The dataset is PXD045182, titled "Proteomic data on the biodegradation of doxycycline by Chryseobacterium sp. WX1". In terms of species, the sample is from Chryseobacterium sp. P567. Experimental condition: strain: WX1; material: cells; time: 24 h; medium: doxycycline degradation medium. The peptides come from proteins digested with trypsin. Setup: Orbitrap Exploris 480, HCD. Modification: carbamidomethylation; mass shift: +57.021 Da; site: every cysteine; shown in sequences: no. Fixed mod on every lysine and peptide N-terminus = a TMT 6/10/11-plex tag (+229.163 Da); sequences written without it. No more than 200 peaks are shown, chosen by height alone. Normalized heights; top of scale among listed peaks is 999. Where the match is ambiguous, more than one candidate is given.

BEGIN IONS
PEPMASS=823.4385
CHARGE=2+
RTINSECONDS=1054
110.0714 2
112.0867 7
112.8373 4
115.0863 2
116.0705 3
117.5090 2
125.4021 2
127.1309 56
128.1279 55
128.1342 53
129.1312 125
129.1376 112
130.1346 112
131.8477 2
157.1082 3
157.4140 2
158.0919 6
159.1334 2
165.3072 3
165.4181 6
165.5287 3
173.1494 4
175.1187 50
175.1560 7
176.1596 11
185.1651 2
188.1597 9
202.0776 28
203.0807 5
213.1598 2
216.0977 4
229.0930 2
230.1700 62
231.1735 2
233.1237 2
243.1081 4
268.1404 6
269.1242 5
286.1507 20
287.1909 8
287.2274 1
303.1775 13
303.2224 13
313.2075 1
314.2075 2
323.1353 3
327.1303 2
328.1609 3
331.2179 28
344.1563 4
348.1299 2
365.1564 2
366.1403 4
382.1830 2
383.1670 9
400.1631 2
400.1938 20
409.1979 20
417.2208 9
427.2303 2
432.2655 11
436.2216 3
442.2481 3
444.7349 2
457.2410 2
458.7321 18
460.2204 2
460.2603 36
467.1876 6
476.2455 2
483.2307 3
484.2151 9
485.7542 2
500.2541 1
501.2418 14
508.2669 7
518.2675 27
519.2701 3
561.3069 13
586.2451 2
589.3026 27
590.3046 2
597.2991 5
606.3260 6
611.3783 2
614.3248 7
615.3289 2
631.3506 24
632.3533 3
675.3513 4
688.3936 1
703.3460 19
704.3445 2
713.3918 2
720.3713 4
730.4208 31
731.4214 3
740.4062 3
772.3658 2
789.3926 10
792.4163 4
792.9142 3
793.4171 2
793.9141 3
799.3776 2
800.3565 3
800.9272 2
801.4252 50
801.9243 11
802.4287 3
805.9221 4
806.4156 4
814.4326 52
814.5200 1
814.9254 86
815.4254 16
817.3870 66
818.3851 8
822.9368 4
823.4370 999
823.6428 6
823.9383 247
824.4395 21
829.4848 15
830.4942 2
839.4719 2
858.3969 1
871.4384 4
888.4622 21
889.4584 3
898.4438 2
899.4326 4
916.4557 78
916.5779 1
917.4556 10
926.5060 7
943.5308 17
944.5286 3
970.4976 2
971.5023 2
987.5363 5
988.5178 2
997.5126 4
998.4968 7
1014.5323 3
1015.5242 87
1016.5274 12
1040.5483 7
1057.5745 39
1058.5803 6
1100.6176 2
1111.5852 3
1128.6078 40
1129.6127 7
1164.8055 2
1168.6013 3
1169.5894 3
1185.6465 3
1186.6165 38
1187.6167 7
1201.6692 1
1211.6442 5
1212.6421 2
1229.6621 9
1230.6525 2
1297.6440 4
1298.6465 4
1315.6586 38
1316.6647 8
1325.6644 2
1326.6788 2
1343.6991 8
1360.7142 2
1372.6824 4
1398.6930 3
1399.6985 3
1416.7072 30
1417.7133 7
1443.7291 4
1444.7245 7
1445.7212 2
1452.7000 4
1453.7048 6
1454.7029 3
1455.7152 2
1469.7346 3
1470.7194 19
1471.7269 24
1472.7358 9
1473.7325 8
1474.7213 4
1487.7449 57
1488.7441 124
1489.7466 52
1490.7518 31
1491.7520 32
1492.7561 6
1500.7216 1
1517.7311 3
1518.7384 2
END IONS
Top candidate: TEENNVVITNQR - high, 99%
Modifications: only the fixed ones; Error: -0.6 ppm; Bond coverage: 11 of 11; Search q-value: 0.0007; Protein match: tRNA modification GTPase MnmE (mnmE, A0A0N1A023); Protein positions: 387-398; Neutral mass: 1644.862 Da
Explained peaks: 112.0867 = immonium R-NH3, 127.1309 = tag reporter, 128.1279 = tag reporter, 128.1342 = tag reporter, 129.1312 = tag reporter, 129.1376 = tag reporter, 130.1346 = tag reporter, 157.1082 = y1-H2O, 158.0919 = y1-NH3, 175.1187 = y1, 185.1651 = int(VI-CO), 213.1598 = int(VI), 216.0977 = int(TN), 229.0930 = int(NN), 230.1700 = intact tag, 231.1735 = intact tag 13C, 243.1081 = int(NQ), 286.1507 = y2-NH3, 303.1775 = y2, 303.2224 = a1, 314.2075 = int(VIT), 328.1609 = int(NNV), 331.2179 = b1, 344.1563 = int(TNQ), 400.1938 = y3-NH3, 417.2208 = y3, 427.2303 = int(NNVV), 432.2655 = a2, 442.2481 = b2-H2O, 457.2410 = int(ITNQ), 460.2603 = b2, 500.2541 = y4-H2O, 501.2418 = y4-NH3, 518.2675 = y4, 519.2701 = y4 13C, 561.3069 = a3, 589.3026 = b3, 590.3046 = b3 13C, 614.3248 = y5-NH3, 615.3289 = y5-NH3 13C, 631.3506 = y5, 632.3533 = y5 13C, 675.3513 = a4, 703.3460 = b4, 704.3445 = b4 13C, 713.3918 = y6-NH3, 730.4208 = y6, 731.4214 = y6 13C, 789.3926 = a5, 799.3776 = b5-H2O, 800.3565 = b5-NH3, 814.4326 = parent-H2O++, 814.9254 = parent-NH3++, 815.4254 = parent-NH3++ 13C, 817.3870 = b5, 818.3851 = b5 13C, 823.4370 = parent++, 823.9383 = parent++ 13C, 824.4395 = parent++ 13C2, 829.4848 = y7, 830.4942 = y7 13C, 888.4622 = a6, 889.4584 = a6 13C, 898.4438 = b6-H2O, 899.4326 = b6-NH3, 916.4557 = b6, 917.4556 = b6 13C, 926.5060 = y8-NH3, 943.5308 = y8, 944.5286 = y8 13C, 987.5363 = a7, 997.5126 = b7-H2O, 998.4968 = b7-NH3, 1015.5242 = b7, 1016.5274 = b7 13C, 1040.5483 = y9-NH3, 1057.5745 = y9, 1058.5803 = y9 13C, 1100.6176 = a8, 1111.5852 = b8-NH3, 1128.6078 = b8, 1129.6127 = b8 13C, 1168.6013 = y10-H2O, 1169.5894 = y10-NH3, 1186.6165 = y10, 1187.6167 = y10 13C, 1201.6692 = a9, 1211.6442 = b9-H2O, 1212.6421 = b9-H2O 13C, 1229.6621 = b9, 1297.6440 = y11-H2O, 1298.6465 = y11-H2O 13C, 1315.6586 = y11, 1316.6647 = y11 13C, 1326.6788 = b10-NH3, 1343.6991 = b10